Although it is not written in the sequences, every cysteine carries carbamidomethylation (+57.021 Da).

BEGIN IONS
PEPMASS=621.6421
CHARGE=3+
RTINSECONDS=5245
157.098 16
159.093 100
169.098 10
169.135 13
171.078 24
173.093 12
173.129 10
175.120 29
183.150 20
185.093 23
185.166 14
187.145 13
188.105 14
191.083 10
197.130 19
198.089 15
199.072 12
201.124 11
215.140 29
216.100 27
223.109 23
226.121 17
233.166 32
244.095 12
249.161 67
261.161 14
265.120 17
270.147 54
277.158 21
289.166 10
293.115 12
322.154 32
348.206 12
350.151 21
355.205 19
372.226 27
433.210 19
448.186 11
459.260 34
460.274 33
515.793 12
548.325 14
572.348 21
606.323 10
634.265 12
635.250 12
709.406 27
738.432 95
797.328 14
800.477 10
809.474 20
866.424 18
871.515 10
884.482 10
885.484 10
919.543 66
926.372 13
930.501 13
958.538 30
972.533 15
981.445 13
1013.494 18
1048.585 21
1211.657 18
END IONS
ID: QSSYWYEPLHISPQK (firm)
Modifications: none
Theoretical neutral mass: 1861.8999 Da
Precursor mass error: +2.5 ppm
Explained intensity: 39%
Cleavages seen: 8 of 14
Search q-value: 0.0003
Taxon: Bombyx mori
Peaks accounted for: 159.093 = immonium W | 188.105 = a2 | 198.089 = b2-H2O | 199.072 = b2-NH3 | 216.100 = b2 | 348.206 = PLH internal | 355.205 = y6++ | 372.226 = y3 | 448.186 = b4-H2O | 459.260 = y4 | 460.274 = y8++ | 515.793 = y9-H2O++ | 548.325 = PLHIS internal | 572.348 = y5 | 606.323 = y10++ | 634.265 = b5-H2O | 635.250 = b5-NH3 | 709.406 = y6 | 797.328 = b6-H2O | 919.543 = y8 | 926.372 = b7-H2O | 1048.585 = y9 | 1211.657 = y10

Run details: Material from Bombyx mori was analysed. Sample conditions: material: whole animal; time: egg, freshly laid (white); stage: egg. The peptides come from proteins digested with trypsin. MS/MS on Orbitrap Exploris 480, fragmentation by HCD.